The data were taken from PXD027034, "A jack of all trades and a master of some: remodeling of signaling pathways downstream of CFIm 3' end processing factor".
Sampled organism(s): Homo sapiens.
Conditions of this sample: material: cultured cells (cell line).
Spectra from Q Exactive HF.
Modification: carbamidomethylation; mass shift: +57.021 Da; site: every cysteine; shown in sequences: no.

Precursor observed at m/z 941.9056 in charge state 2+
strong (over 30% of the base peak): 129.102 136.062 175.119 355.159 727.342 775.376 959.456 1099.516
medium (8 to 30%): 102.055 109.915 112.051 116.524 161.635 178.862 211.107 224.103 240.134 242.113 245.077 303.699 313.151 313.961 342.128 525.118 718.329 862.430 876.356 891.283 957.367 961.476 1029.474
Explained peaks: no assignments
First choice: unidentified